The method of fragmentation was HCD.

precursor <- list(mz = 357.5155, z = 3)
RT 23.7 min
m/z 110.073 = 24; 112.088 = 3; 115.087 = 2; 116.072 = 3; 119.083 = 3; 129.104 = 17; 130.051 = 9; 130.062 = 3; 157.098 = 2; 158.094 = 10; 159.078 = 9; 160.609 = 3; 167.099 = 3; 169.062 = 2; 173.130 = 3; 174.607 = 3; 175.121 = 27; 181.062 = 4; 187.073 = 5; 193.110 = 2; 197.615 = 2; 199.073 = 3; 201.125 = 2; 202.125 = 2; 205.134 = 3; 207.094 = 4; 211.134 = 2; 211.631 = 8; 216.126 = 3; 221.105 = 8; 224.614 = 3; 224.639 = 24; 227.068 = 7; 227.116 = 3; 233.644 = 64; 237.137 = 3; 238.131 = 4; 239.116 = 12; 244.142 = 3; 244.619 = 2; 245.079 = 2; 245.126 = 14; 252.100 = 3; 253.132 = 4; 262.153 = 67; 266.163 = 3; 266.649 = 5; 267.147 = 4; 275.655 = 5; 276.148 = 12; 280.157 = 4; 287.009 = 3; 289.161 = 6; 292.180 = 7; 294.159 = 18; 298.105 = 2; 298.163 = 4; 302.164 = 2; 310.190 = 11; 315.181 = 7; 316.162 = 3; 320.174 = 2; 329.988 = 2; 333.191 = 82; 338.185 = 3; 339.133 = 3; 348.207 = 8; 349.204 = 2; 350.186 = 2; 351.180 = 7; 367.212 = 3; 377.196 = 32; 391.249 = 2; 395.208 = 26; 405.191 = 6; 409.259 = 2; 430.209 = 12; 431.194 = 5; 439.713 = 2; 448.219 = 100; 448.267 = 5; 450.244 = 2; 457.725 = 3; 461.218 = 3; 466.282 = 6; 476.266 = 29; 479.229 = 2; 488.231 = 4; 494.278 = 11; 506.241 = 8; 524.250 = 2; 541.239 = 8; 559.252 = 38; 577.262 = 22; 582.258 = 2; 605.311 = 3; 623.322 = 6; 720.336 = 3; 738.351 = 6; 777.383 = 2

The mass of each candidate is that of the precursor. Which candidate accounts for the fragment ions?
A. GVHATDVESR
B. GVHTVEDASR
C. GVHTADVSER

It is B, GVHTVEDASR. Matched ions (b and y): 7 for A, 15 for B and 6 for C.

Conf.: secure
Assigned peaks:
ion	m/z
y1	175.121
y2	262.153
y3	333.191
y3^2	167.099
y4	448.219
y4^2	224.614
y5	577.262
y7	777.383
y8^2	457.725
b2	157.098
b3	294.159
b4	395.208
b5	494.278
b6	623.322
b7	738.351
y1-NH3	158.094
y2-H2O	244.142
y2-NH3	245.126
y3-H2O	315.181
y3-NH3	316.162
y4-H2O	430.209
y4-NH3	431.194
y5-H2O	559.252
b3-H2O	276.148
b4-H2O	377.196
b5-H2O	476.266
b6-H2O	605.311
b7-H2O	720.336
a2	129.104
a3	266.163
a4	367.212
a5	466.282
int AS	159.078
int TV-CO	173.130
int DA	187.073
int TV	201.125
int HT-H2O	221.105
int ED-H2O	227.068
int VH	237.137
int HT	239.116
int ED	245.079
int VHT-H2O	320.174
int VHT	338.185
immonium H	110.073
immonium R-NH3	112.088